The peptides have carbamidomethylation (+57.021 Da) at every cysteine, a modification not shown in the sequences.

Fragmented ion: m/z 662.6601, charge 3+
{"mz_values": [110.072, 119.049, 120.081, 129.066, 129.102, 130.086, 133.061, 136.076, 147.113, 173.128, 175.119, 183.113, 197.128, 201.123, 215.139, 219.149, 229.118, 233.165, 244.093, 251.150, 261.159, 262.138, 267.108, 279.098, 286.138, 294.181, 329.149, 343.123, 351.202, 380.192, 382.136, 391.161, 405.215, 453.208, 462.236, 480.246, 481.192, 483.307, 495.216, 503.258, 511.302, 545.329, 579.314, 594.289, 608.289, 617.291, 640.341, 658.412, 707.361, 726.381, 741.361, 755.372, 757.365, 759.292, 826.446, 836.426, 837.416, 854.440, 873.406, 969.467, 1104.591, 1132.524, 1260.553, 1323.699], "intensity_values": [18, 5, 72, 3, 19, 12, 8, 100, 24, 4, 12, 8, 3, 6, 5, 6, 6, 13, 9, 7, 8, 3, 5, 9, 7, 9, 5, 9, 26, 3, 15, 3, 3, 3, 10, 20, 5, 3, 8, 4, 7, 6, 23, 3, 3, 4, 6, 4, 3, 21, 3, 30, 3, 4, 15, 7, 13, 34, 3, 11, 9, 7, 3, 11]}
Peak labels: 136.076 = imm(Y), 120.081 = imm(F), 854.440 = b7, 755.372 = b6, 351.202 = y3, 147.113 = y1, 579.314 = y5, 726.381 = y6, 480.246 = y4, 129.102 = y1-18, 110.072 = imm(H), 382.136 = int(HED), 826.446 = a7, 837.416 = y7-17, 233.165 = a2, 130.086 = y1-17, 969.467 = y8, 462.236 = y4-18, 294.181 = y2, 244.093 = int(DQ), 279.098 = int(YD), 495.216 = int(IHED), 261.159 = b2, 511.302 = b4, 286.138 = int(VEG), 836.426 = b7-18, 1132.524 = b9, 251.150 = int(IH), 640.341 = b5, 201.123 = int(VE-28), 229.118 = int(VE), 267.108 = int(HE), 380.192 = int(IHE), 391.161 = int(DQF), 483.307 = a4
Leading candidate: FLIHEDVYDQFVEGFK - very high
Mods: none; Theoretical neutral mass: 1984.9571 Da; Precursor error: +0.7 ppm; Matched intensity: 80%; Cleavages seen: 13 of 15; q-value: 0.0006; Precursor neutral mass: 1984.958 Da; Order not fixed by the main ion series: F1-L2, I3-H4

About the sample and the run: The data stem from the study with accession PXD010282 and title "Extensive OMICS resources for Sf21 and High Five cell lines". Species in the dataset: Spodoptera frugiperda and Trichoplusia ni. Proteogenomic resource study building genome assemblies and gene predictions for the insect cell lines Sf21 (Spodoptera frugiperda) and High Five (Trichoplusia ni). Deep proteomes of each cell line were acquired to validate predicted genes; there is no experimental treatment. Sample details: strain: Sf21; material: cells; extract: tryptic peptides, high pH reversed-phase prefractionated; method: MaxQuant Andromeda peak list, HCD FTMS. Digestion: trypsin. Multiply charged fragments may be listed at their singly charged m/z, since the data were charge-deconvoluted.